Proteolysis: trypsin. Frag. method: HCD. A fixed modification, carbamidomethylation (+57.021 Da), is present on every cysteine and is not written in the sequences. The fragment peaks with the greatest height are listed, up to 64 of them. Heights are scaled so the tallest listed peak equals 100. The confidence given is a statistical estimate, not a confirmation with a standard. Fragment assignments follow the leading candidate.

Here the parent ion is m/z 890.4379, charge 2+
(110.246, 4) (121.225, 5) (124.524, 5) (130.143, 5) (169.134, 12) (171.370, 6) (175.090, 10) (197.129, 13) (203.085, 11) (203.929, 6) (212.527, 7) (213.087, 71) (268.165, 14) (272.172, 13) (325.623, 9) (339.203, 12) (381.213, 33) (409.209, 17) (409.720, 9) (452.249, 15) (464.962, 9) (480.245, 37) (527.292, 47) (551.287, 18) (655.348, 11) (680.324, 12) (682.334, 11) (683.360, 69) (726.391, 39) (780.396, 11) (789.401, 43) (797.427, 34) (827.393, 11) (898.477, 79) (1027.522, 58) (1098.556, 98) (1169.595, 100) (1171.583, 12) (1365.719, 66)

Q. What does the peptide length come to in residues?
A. The peptide is 18 residues long.

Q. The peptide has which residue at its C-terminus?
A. The residue is arginine (R).

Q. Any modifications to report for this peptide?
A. The answer is no.

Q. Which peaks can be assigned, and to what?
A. {"169.134": "int. PV-CO", "175.090": "a2", "197.129": "int. PV", "203.085": "b2", "213.087": "int. PD", "268.165": "int. PVA", "272.172": "y2", "339.203": "int. PVAA", "409.209": "int. PDPV", "480.245": "int. PDPVA", "527.292": "y5", "551.287": "int. PDPVAA", "655.348": "y6", "683.360": "y14^2+", "726.391": "y7", "780.396": "y8-NH3", "789.401": "y16^2+", "797.427": "y8", "898.477": "y9", "1027.522": "y10", "1098.556": "y11", "1169.595": "y12", "1365.719": "y14"}

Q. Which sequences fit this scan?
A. MAPDPVAAETAAQGPTPR, firm

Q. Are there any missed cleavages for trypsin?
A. No missed cleavages.